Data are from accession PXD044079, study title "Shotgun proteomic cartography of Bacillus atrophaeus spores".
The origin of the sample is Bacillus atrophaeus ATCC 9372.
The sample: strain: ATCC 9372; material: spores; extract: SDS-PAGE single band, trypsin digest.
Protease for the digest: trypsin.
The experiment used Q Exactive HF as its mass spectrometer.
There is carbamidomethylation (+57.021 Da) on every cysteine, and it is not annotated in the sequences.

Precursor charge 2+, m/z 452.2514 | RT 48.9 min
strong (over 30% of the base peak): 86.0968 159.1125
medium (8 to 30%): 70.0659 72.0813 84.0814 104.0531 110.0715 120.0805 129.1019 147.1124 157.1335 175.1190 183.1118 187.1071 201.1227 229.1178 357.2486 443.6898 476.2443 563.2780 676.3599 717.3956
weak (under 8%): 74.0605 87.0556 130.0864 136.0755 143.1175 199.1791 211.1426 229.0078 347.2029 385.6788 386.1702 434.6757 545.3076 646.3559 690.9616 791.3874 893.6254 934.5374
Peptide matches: {"SVATGMPLK": "99%"}
Formula: C39H70N10O12S | Calculated mass: 902.4895 Da | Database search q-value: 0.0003 | Protein match: Tyrosine--tRNA ligase (tyrS, A0ABM5M2F1) | Species: Bacillus atrophaeus | Precursor neutral mass: 902.488 Da
Peak labels:
a2 159.1125
immonium L/I 86.0968
y3 357.2486
b2 187.1071
immonium K-NH3 84.0814
immonium V 72.0813
y7 717.3956
y1-H2O 129.1019
y1 147.1124
immonium M 104.0531
immonium P 70.0659
y6 646.3559
y5 545.3076
internal PL 211.1426
y1-NH3 130.0864
immonium T 74.0605
Probable second peptide in the scan: LDLSETAR [z=2] - y1 175.1190, b2 229.1178, y3 347.2029, y4 476.2443, y5 563.2780, y6 676.3599, y7 791.3874